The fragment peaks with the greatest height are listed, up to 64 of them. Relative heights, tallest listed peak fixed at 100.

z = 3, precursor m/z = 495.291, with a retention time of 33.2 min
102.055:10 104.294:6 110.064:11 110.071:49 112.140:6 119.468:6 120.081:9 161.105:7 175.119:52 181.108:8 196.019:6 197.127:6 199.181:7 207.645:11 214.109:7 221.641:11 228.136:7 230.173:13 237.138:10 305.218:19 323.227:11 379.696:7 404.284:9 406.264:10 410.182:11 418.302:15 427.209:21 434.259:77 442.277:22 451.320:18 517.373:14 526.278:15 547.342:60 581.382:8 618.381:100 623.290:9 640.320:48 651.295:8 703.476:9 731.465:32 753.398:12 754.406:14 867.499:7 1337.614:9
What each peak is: 102.055: E immonium, 110.071: H immonium, 175.119: y1, 214.109: y3(2+), 228.136: IN internal, 237.138: VH internal, 305.218: tag ion, 406.264: a1, 410.182: y3-NH3, 427.209: y3, 434.259: b1, 526.278: y4, 547.342: b2, 618.381: b3, 623.290: y5-NH3, 640.320: y5, 731.465: b4, 753.398: y6
Potential peptides:
1) [+304.2071]-EIALINVHDR, probability 99%
Modified residues: a TMTpro tag on the N-terminus
Formula: C59[13C]7H111N17[15N]2O19
Theoretical neutral mass: 1482.8479 Da
Cleavages seen: 8 of 9
From protein: Protocadherin gamma A3 (Pcdhga3, Q91XY5)
Protein positions: 362-371
Observed mass: 1482.851 Da
Order not shown by the fragments: H8-D9

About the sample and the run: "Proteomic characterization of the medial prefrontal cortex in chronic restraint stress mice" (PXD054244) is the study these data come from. Organism(s): Mus musculus. Experimental condition: material: medial prefrontal cortex. Cleaved with trypsin. The instrument used was Orbitrap Fusion Lumos.